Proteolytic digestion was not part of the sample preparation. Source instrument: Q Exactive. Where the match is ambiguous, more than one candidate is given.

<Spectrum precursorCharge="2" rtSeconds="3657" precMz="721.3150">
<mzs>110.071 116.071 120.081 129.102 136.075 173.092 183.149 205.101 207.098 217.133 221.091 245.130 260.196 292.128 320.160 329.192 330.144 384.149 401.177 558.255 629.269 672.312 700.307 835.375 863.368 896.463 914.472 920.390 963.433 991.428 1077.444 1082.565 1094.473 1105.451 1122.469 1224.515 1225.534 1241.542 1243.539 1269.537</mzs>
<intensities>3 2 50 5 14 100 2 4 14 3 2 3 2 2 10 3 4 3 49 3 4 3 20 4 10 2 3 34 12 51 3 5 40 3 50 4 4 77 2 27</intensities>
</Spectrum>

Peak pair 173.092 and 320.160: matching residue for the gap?
Subtraction gives 147.068, which matches the residue mass of phenylalanine (F) (147.068).

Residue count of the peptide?
Its length is 13 residues.

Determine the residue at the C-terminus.
G, glycine.

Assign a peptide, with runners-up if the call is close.
REDPMAYGAMFPG 0.99

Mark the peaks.
mz,ion
173.09,y2
1241.54,a11
991.43,b9
120.08,imm F
1122.47,b10
401.18,b3
1094.47,a10
920.39,b8
1269.54,b11
700.31,b6
136.08,imm Y
963.43,a9
320.16,y3
863.37,b7
835.38,a7
629.27,b5
245.13,internal FP
384.15,b3-NH3
1105.45,b10-NH3
672.31,a6
217.13,internal FP-CO
221.09,internal YG
292.13,internal AYG